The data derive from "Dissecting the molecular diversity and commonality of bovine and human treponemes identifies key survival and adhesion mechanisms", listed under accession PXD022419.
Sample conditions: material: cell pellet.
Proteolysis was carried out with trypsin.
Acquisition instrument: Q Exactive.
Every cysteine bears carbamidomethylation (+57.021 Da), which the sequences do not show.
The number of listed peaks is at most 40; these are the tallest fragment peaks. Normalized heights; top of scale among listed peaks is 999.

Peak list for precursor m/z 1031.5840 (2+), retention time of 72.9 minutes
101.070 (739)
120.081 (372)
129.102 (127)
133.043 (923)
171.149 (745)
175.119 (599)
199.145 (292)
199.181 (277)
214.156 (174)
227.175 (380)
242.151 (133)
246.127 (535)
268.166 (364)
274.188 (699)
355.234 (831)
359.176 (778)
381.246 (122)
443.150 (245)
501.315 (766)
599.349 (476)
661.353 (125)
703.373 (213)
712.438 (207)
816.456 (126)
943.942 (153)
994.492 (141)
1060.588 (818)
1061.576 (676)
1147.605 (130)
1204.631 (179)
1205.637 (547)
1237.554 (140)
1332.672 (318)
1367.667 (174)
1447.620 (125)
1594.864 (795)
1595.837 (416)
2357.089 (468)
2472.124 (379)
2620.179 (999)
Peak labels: 175.119 is y(1) +R, 274.188 is y(2) +V, 599.349 is y(5) +PLD, 712.438 is y(6) +I, 1594.864 is y(14), 227.175 is b(2) +LL, 355.234 is b(3) +Q, 1367.667 is y(12)-NH3, 199.181 is a(2), 101.070 is Imm-Q
Best match: LLQIPLNSDIQDIPLDVR
Estimated confidence: probable
Error: +3.1 ppm
Bonds covered: 7 of 17
Observed mass: 2061.153 Da
Order not fixed by the main ion series: P5-D12, P14-D16